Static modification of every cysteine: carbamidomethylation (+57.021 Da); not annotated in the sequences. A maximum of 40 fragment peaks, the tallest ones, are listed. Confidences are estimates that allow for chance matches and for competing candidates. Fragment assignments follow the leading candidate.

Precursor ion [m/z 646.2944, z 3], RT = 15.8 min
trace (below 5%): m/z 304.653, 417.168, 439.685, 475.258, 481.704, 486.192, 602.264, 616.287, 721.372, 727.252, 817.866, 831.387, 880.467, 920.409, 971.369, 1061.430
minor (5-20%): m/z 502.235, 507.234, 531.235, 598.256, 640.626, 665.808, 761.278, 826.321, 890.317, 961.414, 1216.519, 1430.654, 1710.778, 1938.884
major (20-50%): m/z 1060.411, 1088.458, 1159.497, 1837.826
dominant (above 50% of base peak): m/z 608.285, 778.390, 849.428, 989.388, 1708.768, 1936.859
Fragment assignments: {"507.234": "y5", "608.285": "y6 +T", "721.372": "y7 +I", "778.390": "y8 +G", "849.428": "y9 +A", "1708.768": "y17", "1837.826": "y18 +E", "826.321": "b8", "989.388": "b9 +Y", "1088.458": "b10 +V", "1159.497": "b11 +A", "1216.519": "b12 +G", "1430.654": "b14 +IT", "817.866": "y16-NH3++", "971.369": "b9-H2O", "486.192": "b9-H2O++", "640.626": "p-NH3+++"}
Likeliest peptide: VEGDSHSNYVAGITASDSK
Certainty: firm, 99%
PTMs: none | Chemical formula: C80H125N23O33 | Calculated monoisotopic mass: 1935.8810 Da | Matched intensity: 70% | Bonds covered: 9 of 18 | Protein: Uncharacterized protein (PDIGIT_LOCUS8140, A0A9W4UG25) | Residues: 361-379 | Species: Periconia digitata

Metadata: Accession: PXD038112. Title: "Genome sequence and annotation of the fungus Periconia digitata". Sample origin: Periconia digitata. Conditions of this sample: strain: Y3 (CNCM I-4278); material: mycelium. Cleavage enzyme: trypsin. Instrument | timsTOF Pro.